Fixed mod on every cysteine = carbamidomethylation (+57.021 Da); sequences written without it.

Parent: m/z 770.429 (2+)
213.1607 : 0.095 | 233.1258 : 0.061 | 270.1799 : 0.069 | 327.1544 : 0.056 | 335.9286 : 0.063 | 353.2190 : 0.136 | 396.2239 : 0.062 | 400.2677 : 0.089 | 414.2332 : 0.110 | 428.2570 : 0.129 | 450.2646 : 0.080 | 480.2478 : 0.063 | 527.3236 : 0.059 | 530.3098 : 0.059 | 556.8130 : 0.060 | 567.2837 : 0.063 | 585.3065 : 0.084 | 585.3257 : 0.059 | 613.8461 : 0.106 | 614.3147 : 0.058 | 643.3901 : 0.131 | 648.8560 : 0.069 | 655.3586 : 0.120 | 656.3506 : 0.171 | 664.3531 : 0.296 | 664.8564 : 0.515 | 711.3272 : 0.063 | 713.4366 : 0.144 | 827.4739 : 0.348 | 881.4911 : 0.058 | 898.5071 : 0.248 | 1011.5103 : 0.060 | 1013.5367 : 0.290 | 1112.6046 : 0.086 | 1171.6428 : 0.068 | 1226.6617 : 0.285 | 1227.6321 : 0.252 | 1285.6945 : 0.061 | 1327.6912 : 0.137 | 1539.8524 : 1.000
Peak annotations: 213.1607 b2; 353.2190 b4-H2O; 400.2677 y3; 414.2332 y7++; 428.2570 b5; 527.3236 b6; 556.8130 y10++; 585.3257 y11++; 648.8560 b13++; 655.3586 y13-H2O++; 664.3531 y13++; 713.4366 y6; 827.4739 y7; 881.4911 y8-NH3; 898.5071 y8; 1013.5367 y9; 1112.6046 y10; 1226.6617 y12; 1327.6912 y13; 1539.8524 p
Call: VLTGGVDANALQ[+0.9840]RPK - highly likely, 95%
Modified residues: deamidation on Q12 | Monoisotopic mass: 1538.8417 Da | Explained intensity: 64% | Bond coverage: 10 of 14 | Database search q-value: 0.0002 | Protein's organism: Caulobacter vibrioides | Order taken from the database: V1-L2, A10-Q12, P14-K15

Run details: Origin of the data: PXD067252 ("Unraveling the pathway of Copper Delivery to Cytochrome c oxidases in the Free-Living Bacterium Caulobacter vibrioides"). Organism(s): Caulobacter vibrioides NA1000. Recorded for this sample: strain: NA1000; material: whole cells. Protease used: trypsin. Instrument | timsTOF Pro.